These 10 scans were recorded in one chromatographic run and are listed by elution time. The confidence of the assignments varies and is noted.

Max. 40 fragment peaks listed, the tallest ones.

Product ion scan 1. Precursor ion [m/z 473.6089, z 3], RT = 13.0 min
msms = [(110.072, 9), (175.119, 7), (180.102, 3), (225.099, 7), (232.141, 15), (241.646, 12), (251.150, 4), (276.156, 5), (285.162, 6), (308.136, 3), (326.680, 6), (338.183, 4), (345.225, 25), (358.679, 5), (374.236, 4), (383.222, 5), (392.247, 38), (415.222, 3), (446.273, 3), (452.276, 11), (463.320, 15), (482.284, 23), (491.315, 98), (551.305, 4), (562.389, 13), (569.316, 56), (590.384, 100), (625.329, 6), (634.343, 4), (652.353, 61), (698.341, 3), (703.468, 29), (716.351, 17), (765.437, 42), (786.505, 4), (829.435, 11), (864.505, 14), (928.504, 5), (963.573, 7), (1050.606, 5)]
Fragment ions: none
Shortlist: unassigned

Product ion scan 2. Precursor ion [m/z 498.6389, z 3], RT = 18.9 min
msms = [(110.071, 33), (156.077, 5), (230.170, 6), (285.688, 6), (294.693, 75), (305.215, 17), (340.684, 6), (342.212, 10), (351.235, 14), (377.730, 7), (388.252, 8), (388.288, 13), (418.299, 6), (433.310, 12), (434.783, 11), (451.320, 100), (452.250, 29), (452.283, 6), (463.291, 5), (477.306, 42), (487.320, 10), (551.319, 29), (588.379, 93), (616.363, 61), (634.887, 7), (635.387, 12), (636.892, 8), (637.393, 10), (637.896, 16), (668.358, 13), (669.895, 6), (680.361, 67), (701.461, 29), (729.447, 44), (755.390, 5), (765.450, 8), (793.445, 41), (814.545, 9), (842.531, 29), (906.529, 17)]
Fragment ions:
- imm(H), 110.071
- y2(2+), 294.693
- cleaved tag, 305.215
- y3(2+), 351.235
- y1-H2O, 433.310
- y1, 451.320
- b1, 452.250
- y5-H2O(2+), 463.291
- precursor-CH4SO(3+), 477.306
- b2-CH4SO, 487.320
- b2, 551.319
- y2, 588.379
- y3, 701.461
- b4-CH4SO, 729.447
- a4, 765.450
- b4, 793.445
- b5-CH4SO, 842.531
- b5, 906.529
Shortlist:
* (+304.21)-M(+15.99)VLELHK(+304.21): 40%

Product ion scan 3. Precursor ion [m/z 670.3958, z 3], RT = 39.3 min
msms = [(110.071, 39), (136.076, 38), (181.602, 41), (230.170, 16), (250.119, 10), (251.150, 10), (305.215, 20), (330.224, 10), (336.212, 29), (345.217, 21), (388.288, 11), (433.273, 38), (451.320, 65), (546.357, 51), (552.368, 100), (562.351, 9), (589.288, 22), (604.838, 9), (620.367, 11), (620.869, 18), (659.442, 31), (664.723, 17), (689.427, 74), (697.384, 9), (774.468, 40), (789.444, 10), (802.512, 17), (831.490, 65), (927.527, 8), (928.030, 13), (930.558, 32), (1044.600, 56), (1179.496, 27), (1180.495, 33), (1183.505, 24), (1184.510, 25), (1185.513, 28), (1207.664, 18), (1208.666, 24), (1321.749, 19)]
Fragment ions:
- imm(H), 110.071
- imm(Y), 136.076
- LH internal, 251.150
- cleaved tag, 305.215
- y3-H2O(2+), 336.212
- y3(2+), 345.217
- b1, 433.273
- y1, 451.320
- b2, 546.357
- y2, 552.368
- b3, 659.442
- precursor-NH3(3+), 664.723
- y3, 689.427
- b4, 774.468
- y4, 802.512
- b5, 831.490
- b6, 930.558
- b7, 1044.600
- b8, 1207.664
- b8+i, 1208.666
Shortlist:
* (+304.21)-QILDGVNYLHTK(+304.21): 99%
PTMs: a TMTpro tag on the N-terminus and a TMTpro tag on K12
Explained intensity: 69%
From protein: Death-associated protein kinase 2 (Dapk2, Q8VDF3)
Location: 132-143

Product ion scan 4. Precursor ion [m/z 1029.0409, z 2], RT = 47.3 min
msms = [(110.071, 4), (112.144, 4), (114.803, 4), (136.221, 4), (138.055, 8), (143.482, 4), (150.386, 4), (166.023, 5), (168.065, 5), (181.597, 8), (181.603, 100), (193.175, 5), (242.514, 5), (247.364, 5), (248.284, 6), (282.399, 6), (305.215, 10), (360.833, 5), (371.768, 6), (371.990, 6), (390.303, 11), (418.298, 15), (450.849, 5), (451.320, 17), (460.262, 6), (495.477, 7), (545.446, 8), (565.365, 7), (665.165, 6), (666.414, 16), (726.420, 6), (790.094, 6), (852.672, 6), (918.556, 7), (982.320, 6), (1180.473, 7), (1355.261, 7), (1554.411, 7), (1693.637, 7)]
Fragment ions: none
Shortlist: unidentified

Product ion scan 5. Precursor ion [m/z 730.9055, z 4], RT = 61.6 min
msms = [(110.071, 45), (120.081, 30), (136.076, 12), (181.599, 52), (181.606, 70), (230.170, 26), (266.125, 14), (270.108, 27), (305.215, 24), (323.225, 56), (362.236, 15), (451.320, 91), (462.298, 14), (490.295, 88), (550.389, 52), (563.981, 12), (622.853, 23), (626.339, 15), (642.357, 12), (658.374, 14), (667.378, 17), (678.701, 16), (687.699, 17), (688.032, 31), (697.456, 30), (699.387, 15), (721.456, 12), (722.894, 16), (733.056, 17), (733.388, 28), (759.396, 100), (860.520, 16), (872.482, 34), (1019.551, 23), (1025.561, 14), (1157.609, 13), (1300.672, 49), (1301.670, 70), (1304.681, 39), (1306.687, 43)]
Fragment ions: none
Shortlist: not identified

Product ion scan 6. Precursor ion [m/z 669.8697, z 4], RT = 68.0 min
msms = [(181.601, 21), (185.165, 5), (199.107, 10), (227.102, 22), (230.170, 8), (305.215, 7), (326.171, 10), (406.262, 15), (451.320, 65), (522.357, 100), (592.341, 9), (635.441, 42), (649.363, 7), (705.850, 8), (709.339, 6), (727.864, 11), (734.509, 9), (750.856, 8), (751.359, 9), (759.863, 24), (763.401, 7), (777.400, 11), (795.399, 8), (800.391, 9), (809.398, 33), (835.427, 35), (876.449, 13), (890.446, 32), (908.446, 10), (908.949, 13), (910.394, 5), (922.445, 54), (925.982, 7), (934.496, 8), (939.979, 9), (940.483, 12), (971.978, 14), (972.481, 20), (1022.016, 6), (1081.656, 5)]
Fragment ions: none
Shortlist: no confident match

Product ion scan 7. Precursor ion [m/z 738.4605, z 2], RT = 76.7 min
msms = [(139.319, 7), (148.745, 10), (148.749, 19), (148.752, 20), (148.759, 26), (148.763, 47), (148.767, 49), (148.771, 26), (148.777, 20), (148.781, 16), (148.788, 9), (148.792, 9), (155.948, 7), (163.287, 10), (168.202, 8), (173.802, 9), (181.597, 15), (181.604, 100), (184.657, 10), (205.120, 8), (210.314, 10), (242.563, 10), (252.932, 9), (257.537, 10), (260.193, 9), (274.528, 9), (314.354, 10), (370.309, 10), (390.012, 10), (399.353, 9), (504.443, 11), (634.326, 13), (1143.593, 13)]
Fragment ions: none
Shortlist: no peptide assigned

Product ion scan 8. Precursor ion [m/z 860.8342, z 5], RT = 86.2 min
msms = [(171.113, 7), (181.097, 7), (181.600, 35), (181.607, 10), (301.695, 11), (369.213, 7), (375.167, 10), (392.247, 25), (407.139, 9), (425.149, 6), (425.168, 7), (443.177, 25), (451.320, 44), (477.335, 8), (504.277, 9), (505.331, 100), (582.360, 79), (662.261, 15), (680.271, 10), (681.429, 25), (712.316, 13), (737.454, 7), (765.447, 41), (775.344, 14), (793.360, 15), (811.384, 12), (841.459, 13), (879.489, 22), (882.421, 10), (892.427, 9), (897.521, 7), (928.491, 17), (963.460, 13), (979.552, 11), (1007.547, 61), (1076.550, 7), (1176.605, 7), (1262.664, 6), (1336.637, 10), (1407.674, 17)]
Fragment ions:
- VA internal, 171.113
- PTAV internal, 369.213
- PYN internal, 375.167
- b1, 392.247
- TC(+57.02)Y-H2O internal, 407.139
- TC(+57.02)Y internal, 425.149
- PTED internal, 443.177
- y1, 451.320
- a2, 477.335
- b2, 505.331
- y2, 582.360
- PGTC(+57.02)YT internal, 680.271
- y3, 681.429
- a4, 737.454
- b4, 765.447
- y4, 841.459
- b5, 879.489
- y5, 928.491
- a6, 979.552
- b6, 1007.547
- y7, 1176.605
- b9, 1262.664
- y8, 1336.637
- y9, 1407.674
Shortlist:
* (+304.21)-SLPYNQPGTC(+57.02)YTLVALPTEDPTAVAC(+57.02)TFSC(+57.02)VMK(+304.21): 90%
PTMs: a TMTpro tag on the N-terminus, carbamidomethylation on C10, carbamidomethylation on C26, carbamidomethylation on C30 and a TMTpro tag on K33
Explained intensity: 75%
From protein: Coatomer subunit gamma-1 (Copg1, Q9QZE5)
Location: 697-729

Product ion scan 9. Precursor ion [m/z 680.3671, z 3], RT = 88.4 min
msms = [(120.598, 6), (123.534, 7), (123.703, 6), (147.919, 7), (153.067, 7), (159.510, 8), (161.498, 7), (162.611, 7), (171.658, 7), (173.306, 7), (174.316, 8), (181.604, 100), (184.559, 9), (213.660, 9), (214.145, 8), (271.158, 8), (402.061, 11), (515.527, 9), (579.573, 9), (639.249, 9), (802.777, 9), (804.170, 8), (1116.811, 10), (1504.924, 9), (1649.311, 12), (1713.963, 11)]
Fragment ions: none
Shortlist: unassigned

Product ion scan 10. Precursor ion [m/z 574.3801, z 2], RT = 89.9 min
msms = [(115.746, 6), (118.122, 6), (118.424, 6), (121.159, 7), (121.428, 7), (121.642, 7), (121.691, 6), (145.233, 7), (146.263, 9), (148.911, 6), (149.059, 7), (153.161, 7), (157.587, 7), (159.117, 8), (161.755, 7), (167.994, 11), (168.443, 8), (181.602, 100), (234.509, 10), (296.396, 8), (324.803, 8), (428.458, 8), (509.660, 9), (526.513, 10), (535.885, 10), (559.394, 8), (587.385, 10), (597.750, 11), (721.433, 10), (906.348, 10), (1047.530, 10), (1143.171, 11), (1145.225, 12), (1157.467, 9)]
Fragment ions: none
Shortlist: unassigned

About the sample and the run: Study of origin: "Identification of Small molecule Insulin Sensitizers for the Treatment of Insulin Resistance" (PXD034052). Derived from Mus musculus. Reduction, alkylation, SP3 cleanup, trypsin/Lys-C digestion, TMTpro-16plex labelling, pooling, basic pH reverse-phase fractionation (24 fractions, 12 analysed), stage-tip desalting, LC-MS/MS on Orbitrap Eclipse. Protein cleavage by trypsin. Acquisition details: instrument Orbitrap Eclipse, fragmentation HCD.